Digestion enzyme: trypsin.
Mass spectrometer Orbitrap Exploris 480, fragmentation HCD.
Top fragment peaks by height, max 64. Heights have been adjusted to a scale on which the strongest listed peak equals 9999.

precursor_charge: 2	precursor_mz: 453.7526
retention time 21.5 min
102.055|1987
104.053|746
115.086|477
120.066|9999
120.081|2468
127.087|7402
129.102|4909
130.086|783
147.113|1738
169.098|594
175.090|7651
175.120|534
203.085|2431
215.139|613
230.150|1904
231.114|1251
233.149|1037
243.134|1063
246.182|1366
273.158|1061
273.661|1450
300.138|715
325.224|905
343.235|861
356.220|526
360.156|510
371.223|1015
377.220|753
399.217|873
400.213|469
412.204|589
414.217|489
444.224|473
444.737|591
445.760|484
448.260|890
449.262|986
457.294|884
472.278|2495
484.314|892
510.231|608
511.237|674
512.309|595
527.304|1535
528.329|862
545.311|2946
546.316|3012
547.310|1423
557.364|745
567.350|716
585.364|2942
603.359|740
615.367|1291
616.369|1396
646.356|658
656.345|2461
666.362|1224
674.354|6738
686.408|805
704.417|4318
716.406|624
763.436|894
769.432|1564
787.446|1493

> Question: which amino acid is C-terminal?
Threonine, T.

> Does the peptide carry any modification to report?
No.

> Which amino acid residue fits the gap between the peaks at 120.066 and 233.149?
For a gap of 113.083, the match is leucine or isoleucine (L/I), with residue mass 113.084.

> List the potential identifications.
AMTKLEIT (0.90)

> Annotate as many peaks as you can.
102.055 -> y1-H2O, 104.053 -> M immonium, 120.066 -> y1, 175.090 -> a2, 203.085 -> b2, 215.139 -> y2-H2O, 230.150 -> internal TK, 233.149 -> y2, 243.134 -> internal LE, 273.158 -> b5^2+, 325.224 -> internal TKL-H2O, 343.235 -> internal TKL, 356.220 -> internal LEI, 414.217 -> b4-H2O, 472.278 -> internal TKLE, 484.314 -> internal KLEI, 527.304 -> b5-H2O, 545.311 -> b5, 585.364 -> y5-H2O, 646.356 -> a6, 656.345 -> b6-H2O, 674.354 -> b6, 686.408 -> y6-H2O, 704.417 -> y6, 769.432 -> b7-H2O, 787.446 -> b7

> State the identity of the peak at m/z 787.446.
The signal at m/z 787.446 corresponds to b7, namely the first 7 residues (AMTKLEI), charge 1+.

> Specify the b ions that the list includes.
b2, b5, b6 and b7.

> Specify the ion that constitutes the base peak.
What appears at m/z 120.066 is y1, namely the last residue (T), charge 1+.

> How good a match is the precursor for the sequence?
The calculated m/z equals 453.7519; accordingly, the error equals +1.6 ppm.